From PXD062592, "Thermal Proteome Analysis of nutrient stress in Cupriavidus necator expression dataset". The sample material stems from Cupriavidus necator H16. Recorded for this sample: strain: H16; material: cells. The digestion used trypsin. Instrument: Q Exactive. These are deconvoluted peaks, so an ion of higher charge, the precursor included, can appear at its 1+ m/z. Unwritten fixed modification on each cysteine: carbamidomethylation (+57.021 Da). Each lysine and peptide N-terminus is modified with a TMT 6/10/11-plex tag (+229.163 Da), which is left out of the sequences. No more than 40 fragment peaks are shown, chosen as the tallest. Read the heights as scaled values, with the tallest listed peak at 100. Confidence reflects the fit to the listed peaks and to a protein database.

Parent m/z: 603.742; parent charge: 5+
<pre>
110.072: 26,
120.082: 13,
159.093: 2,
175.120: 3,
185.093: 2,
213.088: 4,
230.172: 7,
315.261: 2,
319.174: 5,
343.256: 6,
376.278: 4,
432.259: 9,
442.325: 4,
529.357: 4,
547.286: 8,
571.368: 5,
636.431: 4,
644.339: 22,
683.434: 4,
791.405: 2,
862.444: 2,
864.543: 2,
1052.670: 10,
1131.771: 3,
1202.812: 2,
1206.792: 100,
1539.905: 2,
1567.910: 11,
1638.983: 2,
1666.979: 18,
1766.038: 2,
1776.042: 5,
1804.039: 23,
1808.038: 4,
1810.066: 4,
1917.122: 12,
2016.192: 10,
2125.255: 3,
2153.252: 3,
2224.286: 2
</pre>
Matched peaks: 110.072 -> imm H; 120.082 -> imm F; 175.120 -> y1; 185.093 -> int(SP); 213.088 -> int(PD); 230.172 -> tag ion; 315.261 -> a1; 319.174 -> y3; 343.256 -> b1; 432.259 -> y4; 442.325 -> b2; 529.357 -> b3; 547.286 -> y5; 644.339 -> y6; 683.434 -> b5; 791.405 -> y7; 862.444 -> y8; 1567.910 -> b12; 1638.983 -> a13; 1666.979 -> b13; 1776.042 -> a14; 1804.039 -> b14; 1917.122 -> b15; 2016.192 -> b16; 2125.255 -> a17; 2153.252 -> b17; 2224.286 -> b18
Proposed sequence: LVSPGLFERPLEVHLVHAFPDISGR
Conf.: confident, 99%
Formula: C137[13C]4H221N36[15N]O36
Cleavages seen: 16 of 24